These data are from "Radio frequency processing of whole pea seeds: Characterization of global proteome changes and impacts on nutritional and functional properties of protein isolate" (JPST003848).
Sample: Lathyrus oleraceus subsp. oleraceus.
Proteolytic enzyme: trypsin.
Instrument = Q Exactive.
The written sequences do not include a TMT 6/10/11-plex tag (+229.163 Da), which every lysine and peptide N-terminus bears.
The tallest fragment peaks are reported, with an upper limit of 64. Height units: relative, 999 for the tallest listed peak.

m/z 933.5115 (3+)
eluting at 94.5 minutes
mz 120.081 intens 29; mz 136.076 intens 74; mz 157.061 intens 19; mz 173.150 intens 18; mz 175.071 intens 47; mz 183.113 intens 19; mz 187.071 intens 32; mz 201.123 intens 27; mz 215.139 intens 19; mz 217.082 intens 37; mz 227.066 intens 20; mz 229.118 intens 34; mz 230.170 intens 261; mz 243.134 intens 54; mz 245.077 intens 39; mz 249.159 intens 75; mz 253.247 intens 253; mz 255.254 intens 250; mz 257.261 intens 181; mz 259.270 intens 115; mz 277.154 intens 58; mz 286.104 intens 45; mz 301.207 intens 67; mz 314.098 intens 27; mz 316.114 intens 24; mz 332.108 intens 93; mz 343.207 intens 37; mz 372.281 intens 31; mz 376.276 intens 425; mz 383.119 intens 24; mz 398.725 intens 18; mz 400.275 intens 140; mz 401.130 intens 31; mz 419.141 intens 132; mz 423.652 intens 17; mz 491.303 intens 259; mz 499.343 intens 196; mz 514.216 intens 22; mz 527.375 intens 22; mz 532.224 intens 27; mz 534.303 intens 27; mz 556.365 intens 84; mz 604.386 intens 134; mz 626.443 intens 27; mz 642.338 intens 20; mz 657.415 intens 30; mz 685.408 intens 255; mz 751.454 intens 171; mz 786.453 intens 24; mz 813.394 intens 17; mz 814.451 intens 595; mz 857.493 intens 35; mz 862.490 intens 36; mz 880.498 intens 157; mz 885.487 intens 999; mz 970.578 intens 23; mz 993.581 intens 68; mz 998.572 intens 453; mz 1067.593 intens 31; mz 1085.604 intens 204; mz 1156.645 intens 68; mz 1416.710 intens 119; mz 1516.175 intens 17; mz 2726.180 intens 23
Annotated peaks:
376.276,y1
491.303,y2
604.386,y3
751.454,y4
880.498,y5
993.581,y6
1156.645,y7
301.207,b1
400.275,b2
499.343,b3
556.365,b4
685.408,b5
814.451,b6
885.487,b7
998.572,b8
1085.604,b9
1416.710,b12
862.490,y5-H2O
1067.593,b9-H2O
372.281,a2
657.415,a5
786.453,a6
857.493,a7
970.578,a8
157.061,internal-SS-H2O
175.071,internal-SS
183.113,internal-LS-H2O
187.071,internal-GE
201.123,internal-LS
215.139,internal-LE-CO
217.082,internal-SE
227.066,internal-ED-H2O
229.118,internal-DL
243.134,internal-LE
245.077,internal-ED
249.159,internal-LY-CO
277.154,internal-LY
314.098,internal-SED-H2O
316.114,internal-GEE
332.108,internal-SED
419.141,internal-SSED
120.081,imm(F)
136.076,imm(Y)
230.170,cleaved tag
Rank 1: AVVGEEALSSEDLLYLEFLDK
Match confidence: 99%
Molecular formula: C122[13C]8H206N24[15N]2O41
Share of listed intensity explained: 83%
Bond coverage: 17 of 20
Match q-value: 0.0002
Measured neutral mass: 2797.513 Da
Residues the ladder does not order: S10-D12